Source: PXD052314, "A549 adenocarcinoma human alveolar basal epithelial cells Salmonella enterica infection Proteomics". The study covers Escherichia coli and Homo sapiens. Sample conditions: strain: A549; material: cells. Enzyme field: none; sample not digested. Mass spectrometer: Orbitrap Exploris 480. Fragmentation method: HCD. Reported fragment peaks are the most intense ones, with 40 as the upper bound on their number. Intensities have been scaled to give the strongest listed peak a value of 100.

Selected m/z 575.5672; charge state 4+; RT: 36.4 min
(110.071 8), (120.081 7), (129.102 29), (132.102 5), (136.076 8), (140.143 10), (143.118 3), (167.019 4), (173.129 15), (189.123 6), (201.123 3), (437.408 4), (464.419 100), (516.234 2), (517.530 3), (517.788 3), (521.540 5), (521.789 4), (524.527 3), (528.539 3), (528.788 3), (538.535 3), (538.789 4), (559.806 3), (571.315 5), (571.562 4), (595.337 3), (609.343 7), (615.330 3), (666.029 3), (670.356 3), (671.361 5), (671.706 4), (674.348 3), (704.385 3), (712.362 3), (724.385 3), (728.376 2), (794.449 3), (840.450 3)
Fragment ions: y1 +L (132.102), y2 +G (189.123), y13 2+ (794.449), y15 3+ +PV (595.337), y18 3+ +EEE (724.385), b4 (516.234), b6 +PV (712.362), b7 +K (840.450), b11 2+ (671.361), b17 3+ (704.385), prec-NH3 4+ (571.315), immonium H (110.071), immonium Y (136.076), prec-NH3 4+ 13C (571.562)
What it could be:
- KEEEPVKKIMEKKYHNVGL (90%)
PTMs: none
Calculated monoisotopic mass: 2298.2406 Da
Matched intensity: 21%
Backbone bonds with an ion: 7 of 18
Protein: Heterogeneous nuclear ribonucleoprotein D0 (HNRNPD, Q14103)
Residues: 231-249
Species: Homo sapiens
Precursor neutral mass: 2298.240 Da
Residues the ladder does not order: P5-V6, K8-E11, K12-V17